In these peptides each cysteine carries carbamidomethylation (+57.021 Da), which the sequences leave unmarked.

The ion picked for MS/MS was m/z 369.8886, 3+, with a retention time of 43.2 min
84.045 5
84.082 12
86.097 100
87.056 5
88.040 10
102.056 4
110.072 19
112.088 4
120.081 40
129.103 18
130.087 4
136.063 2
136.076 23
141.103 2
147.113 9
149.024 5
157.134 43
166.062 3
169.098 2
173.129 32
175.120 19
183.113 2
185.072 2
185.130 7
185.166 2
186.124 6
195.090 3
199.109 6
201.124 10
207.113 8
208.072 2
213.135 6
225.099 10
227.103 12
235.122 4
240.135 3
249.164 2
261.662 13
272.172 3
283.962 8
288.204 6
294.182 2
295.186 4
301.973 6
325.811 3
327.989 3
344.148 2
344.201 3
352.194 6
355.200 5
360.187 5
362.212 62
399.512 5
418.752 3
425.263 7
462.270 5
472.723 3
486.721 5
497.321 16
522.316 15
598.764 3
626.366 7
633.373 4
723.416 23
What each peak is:
m/z 175.12: y1
m/z 272.17: y2
m/z 497.32: y4
m/z 249.16: y4 2+
m/z 626.37: y5
m/z 723.42: y6
m/z 362.21: y6 2+
m/z 462.27: y8 2+
m/z 185.13: b2
m/z 418.75: b8 2+
m/z 157.13: a2
m/z 173.13: internal-LS-CO
m/z 183.11: internal-LS-H2O
m/z 199.11: internal-PE-CO
m/z 201.12: internal-LS
m/z 227.10: internal-PE
m/z 355.20: internal-PEK
m/z 84.05: imm. E-H2O
m/z 84.08: imm. K-NH3
m/z 86.10: imm. L/I
m/z 102.06: imm. E
m/z 112.09: imm. R-NH3
First choice: ALSLPEKPPR [99%]
Modifications: none; Chemical formula: C50H86N14O14; Error: -0.7 ppm; Matched intensity: 57%; Bond coverage: 6 of 9; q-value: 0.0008; Peptide ends: one end was not made by the enzyme; Residues whose order the peaks leave open: A1-L2, S3-L4, K7-P8

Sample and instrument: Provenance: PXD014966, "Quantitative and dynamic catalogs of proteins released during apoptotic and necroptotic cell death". The specimen is from Homo sapiens. Recorded for this sample: time: 3 h; method: label-free. Proteins were subjected to digestion with trypsin. The method of fragmentation was HCD.